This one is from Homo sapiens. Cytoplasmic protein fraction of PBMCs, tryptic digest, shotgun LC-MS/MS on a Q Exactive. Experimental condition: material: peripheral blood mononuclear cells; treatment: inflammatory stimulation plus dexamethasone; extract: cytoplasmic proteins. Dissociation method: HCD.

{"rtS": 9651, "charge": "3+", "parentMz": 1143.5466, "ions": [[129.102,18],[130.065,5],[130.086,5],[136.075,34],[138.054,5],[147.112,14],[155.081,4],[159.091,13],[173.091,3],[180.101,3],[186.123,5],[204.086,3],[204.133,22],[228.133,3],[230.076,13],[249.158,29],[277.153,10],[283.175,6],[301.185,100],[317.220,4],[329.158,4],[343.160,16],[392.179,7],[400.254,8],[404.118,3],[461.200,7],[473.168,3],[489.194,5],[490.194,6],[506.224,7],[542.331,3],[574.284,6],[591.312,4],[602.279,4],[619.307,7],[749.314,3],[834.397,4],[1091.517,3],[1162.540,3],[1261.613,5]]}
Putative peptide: YIDNLM(ox)ADGTC(cam)QDAAIVGYKDSPSVWAAVPGK 90%
Chemical formula: C150H230N38O50S2
Monoisotopic mass: 3427.6064 Da
Precursor mass error: +3.4 ppm
Bond coverage: 9 of 31
Protein match: Profilin-1 (PFN1, P07737)
Location: 7-38
Residues the ladder does not order: Y1-I2, M6-W26
Matched peaks: 301.185 y3; 136.075 imm. Y; 249.158 a2; 204.133 y2; 129.102 y1-18; 343.160 int(IDN); 147.112 y1; 159.091 imm. W; 230.076 int(DN); 277.153 b2; 400.254 y4; 506.224 b4; 619.307 b5; 392.179 b3; 283.175 y3-18; 490.194 int(DNLM(ox)); 186.123 y2-18; 130.086 y1-17; 489.194 b4-17; 155.081 int(PG); 329.158 int(WAA); 602.279 b5-17; 591.312 a5; 542.331 y6; 228.133 int(NL); 749.314 b6-17